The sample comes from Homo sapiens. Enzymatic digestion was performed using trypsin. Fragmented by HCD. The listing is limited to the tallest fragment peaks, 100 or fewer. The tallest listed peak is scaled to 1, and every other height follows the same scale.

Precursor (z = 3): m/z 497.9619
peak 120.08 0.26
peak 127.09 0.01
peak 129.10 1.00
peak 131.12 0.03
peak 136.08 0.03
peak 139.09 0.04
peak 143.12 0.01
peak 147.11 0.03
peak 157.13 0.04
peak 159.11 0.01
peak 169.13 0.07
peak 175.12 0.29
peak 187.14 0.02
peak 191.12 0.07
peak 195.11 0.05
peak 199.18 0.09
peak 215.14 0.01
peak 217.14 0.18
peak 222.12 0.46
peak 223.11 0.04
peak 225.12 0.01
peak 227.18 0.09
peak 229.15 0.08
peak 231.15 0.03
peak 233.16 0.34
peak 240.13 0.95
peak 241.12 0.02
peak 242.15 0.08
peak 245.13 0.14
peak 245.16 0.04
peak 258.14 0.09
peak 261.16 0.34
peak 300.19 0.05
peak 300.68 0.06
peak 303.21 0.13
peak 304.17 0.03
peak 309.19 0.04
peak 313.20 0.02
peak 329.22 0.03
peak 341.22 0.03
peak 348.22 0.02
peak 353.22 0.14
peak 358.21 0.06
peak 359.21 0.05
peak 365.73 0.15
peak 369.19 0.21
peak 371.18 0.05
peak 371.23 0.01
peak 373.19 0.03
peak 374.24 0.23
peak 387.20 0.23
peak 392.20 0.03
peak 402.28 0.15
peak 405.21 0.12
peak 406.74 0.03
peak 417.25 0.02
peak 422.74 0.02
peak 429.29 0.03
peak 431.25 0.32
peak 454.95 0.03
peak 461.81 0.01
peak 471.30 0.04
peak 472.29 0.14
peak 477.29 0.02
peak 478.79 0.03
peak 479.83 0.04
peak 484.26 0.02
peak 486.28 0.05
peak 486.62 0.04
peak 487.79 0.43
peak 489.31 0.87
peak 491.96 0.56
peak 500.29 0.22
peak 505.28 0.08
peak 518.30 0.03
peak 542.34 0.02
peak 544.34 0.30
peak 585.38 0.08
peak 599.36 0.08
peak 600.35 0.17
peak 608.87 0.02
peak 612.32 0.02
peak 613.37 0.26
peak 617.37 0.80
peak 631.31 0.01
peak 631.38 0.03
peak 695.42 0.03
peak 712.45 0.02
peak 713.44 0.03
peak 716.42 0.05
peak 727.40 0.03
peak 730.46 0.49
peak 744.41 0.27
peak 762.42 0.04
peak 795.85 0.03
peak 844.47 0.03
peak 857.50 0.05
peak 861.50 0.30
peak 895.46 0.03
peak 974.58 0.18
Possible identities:
#1 EKFLLMLQSVKR 99%
Calculated monoisotopic mass: 1490.8643 Da
Precursor error: -0.3 ppm
Explained intensity: 76%
Protein's organism: Homo sapiens
Residues the ladder does not order: none
Interpreted peaks: 240.13 [b2-H2O]; 489.31 [y4]; 617.37 [y5]; 491.96 [precursor-H2O^3+]; 730.46 [y6]; 487.79 [y8^2+]; 233.16 [int. FL-CO]; 261.16 [int. FL]; 431.25 [y7^2+]; 861.50 [y7]; 544.34 [y9^2+]; 175.12 [y1]; 744.41 [b6-H2O]; 120.08 [imm(F)]; 613.37 [b5-H2O]; 387.20 [b3-H2O]; 374.24 [int. FLL]; 500.29 [b4-H2O]; 974.58 [y8]; 217.14 [int. LM-CO]; 600.35 [y5-NH3]; 402.28 [y3]; 365.73 [y6^2+]; 472.29 [y4-NH3]; 245.13 [int. LM]; 303.21 [y2]; 405.21 [b3]; 258.14 [b2]; 199.18 [int. LL-CO]; 227.18 [int. LL]; 599.36 [y5-H2O]; 242.15 [int. LQ]; 505.28 [int. FLLM]; 358.21 [int. LLM]; 300.68 [y5-NH3^2+]; 857.50 [b7-H2O]; 300.19 [y5-H2O^2+]; 309.19 [y5^2+]; 245.16 [y4^2+]; 762.42 [b6]; 471.30 [y4-H2O]; 631.38 [b5]; 713.44 [y6-NH3]; 518.30 [b4]; 454.95 [y11^3+]; 373.19 [int. MLQ]; 844.47 [y7-NH3]; 478.79 [y8-H2O^2+]; 608.87 [y10-H2O^2+]; 712.45 [y6-H2O]; 422.74 [y7-NH3^2+]; 241.12 [b2-NH3]